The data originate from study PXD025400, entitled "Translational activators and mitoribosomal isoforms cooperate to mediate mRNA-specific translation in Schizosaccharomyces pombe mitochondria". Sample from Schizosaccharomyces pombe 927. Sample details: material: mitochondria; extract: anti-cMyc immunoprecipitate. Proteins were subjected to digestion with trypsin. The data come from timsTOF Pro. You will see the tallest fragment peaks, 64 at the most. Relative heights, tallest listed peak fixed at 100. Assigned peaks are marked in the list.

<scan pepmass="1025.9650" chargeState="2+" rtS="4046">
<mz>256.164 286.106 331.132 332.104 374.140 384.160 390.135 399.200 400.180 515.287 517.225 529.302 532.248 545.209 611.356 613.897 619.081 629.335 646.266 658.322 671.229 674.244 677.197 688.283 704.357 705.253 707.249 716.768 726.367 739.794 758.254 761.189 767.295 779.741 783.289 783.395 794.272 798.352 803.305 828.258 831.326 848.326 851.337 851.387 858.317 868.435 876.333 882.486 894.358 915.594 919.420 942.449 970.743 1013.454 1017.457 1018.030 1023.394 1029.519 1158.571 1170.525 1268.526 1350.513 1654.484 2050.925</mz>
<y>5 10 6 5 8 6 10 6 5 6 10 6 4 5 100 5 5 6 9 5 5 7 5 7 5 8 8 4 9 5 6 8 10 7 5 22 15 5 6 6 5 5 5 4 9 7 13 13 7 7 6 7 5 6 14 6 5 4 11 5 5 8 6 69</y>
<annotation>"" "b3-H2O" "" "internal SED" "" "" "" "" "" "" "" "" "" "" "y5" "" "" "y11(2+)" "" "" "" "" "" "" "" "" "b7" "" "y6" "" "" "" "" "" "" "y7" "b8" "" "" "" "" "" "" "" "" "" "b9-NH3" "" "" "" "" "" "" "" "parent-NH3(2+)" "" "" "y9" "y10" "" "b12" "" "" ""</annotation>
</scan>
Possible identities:
1) SSEDSSNSVEFVGDPPLER (high)
Elemental formula: C85H131N23O36
Precursor mass error: +1.3 ppm
Matched intensity: 36%
Protein match: Vacuolar protein sorting-associated protein 9b (vps902, O94388)
Position in protein: 348-366